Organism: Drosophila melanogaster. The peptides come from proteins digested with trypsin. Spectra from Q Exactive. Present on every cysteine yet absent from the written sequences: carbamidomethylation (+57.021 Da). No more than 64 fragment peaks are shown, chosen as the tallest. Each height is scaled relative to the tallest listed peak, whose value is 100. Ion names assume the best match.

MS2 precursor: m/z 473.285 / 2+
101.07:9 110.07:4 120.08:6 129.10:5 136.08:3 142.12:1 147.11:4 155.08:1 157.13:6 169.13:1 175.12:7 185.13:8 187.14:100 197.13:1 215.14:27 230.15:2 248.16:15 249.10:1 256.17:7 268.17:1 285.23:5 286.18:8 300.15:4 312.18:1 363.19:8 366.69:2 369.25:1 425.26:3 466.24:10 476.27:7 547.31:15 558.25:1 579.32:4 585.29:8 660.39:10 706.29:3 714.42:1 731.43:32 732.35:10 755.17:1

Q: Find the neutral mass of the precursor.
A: 944.555 Da, found by subtracting 1.00728 from the m/z and multiplying the difference by 2.

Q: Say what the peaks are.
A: 129.10 [y1-H2O], 147.11 [y1], 157.13 [LA-CO internal], 185.13 [LA internal], 187.14 [a2], 197.13 [b2-H2O], 215.14 [b2], 230.15 [y2-H2O], 248.16 [y2], 256.17 [AIA internal], 268.17 [b3-H2O], 286.18 [b3], 300.15 [ALD internal], 363.19 [y3], 369.25 [LAIA internal], 476.27 [y4], 547.31 [y5], 660.39 [y6], 731.43 [y7]

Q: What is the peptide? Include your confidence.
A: TLAIALDTK (firm, 99%)

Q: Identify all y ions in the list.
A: y1, y2, y3, y4, y5, y6 and y7.

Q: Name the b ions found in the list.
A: b2 and b3.